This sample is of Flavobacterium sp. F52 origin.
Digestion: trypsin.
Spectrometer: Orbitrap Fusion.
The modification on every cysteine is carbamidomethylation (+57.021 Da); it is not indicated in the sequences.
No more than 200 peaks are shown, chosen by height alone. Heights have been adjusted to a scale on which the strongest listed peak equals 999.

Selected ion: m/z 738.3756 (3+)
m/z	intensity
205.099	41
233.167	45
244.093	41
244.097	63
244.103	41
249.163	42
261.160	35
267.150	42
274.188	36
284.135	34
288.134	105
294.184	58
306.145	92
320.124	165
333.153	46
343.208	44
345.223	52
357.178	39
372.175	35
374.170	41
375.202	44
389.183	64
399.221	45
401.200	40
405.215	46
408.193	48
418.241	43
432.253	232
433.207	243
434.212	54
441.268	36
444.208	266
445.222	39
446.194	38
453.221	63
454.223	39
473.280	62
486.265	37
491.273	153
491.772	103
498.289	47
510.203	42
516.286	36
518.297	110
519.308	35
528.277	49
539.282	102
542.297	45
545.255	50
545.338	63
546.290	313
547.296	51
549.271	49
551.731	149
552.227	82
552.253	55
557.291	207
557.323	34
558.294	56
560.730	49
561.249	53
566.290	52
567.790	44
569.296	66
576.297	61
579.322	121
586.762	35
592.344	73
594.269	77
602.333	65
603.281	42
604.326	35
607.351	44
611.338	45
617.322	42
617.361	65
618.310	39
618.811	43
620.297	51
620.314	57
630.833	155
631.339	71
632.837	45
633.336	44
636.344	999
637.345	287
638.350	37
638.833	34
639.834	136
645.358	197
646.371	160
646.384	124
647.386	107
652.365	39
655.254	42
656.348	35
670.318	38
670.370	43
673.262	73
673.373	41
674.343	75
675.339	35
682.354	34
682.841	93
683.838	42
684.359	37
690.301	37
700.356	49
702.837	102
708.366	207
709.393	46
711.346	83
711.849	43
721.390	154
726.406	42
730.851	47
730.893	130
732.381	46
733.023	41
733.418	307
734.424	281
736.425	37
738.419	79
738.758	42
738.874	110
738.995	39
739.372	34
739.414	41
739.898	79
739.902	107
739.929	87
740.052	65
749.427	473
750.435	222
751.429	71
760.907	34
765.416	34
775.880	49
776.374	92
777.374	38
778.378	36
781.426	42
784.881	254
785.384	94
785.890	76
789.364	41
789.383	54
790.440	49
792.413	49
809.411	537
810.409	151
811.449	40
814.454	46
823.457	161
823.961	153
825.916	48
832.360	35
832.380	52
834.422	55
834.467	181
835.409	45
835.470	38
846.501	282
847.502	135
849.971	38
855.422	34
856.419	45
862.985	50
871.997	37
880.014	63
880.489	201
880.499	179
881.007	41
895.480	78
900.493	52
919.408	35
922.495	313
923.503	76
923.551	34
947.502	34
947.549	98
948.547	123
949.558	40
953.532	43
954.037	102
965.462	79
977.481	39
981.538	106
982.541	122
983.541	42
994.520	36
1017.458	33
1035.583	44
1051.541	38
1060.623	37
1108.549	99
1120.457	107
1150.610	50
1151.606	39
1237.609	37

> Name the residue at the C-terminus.
Arginine, i.e. R.

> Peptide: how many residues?
It contains 21 residues.

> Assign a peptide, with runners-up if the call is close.
GFDLLVFGQGAGGNMIYQGLR 99%

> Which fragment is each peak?
205.10 = b2 | 320.12 = b3 | 333.15 = FGQ internal | 345.22 = y3 | 405.22 = a4 | 408.19 = MIY internal | 433.21 = b4 | 434.21 = b4 M+1 | 441.27 = DLLV internal | 473.28 = y4 | 518.30 = a5 | 528.28 = b5-H2O | 546.29 = b5 | 547.30 = b5 M+1 | 617.36 = a6 | 618.81 = y12++ | 636.34 = y5 | 637.35 = y5 M+1 | 638.35 = y5 M+2 | 645.36 = b6 | 682.84 = y13++ | 702.84 = y14-NH3++ | 711.35 = y14++ | 711.85 = y14++ M+1 | 732.38 = prec-H2O+++ | 749.43 = y6 | 750.44 = y6 M+1 | 776.37 = y15-NH3++ | 784.88 = y15++ | 785.38 = y15++ M+1 | 785.89 = y15++ M+2 | 834.42 = y16++ | 947.50 = y18++ | 977.48 = y8-NH3 | 994.52 = y8 | 1051.54 = y9 | 1108.55 = y10
Probable second peptide in the scan: GTFFINDKLNITLSTLGSIR (3+, m/z 737.41): 306.15 = b3 | 432.25 = y4 | 545.34 = y5 | 646.38 = y6 | 733.42 = y7 | 846.50 = y8 | 947.55 = y9